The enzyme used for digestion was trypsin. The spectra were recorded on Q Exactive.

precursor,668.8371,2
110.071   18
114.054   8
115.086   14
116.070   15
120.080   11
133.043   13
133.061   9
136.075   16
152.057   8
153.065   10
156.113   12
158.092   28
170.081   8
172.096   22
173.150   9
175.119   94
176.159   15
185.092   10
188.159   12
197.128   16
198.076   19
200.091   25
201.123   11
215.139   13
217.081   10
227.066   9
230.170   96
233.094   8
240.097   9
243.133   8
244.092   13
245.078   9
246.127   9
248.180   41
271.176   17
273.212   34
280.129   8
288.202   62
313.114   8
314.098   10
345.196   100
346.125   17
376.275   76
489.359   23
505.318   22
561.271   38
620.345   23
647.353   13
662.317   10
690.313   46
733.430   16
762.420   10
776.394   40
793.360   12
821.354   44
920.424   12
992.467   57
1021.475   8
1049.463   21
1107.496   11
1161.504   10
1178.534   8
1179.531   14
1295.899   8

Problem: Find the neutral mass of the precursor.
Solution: First m/z − 1.00728, then × 2: 1335.660 Da.

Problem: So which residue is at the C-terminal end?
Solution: That is arginine (R).

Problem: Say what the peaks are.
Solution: 158.092 = y1-NH3, 175.119 = y1, 215.139 = internal EL-CO, 217.081 = internal TD, 227.066 = internal DE-H2O, 230.170 = whole tag, 243.133 = internal EL, 245.078 = internal DE, 271.176 = y2-NH3, 288.202 = y2, 345.196 = b1, 346.125 = internal TDE, 561.271 = b3, 647.353 = y5, 662.317 = a4, 690.313 = b4, 776.394 = y6, 793.360 = a5, 821.354 = b5, 920.424 = b6, 992.467 = y8, 1021.475 = a7, 1049.463 = b7

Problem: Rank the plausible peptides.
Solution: [TMT6plex]-N[Deamidated]TDEMVELR
Probability correct: 0.99
Also possible: none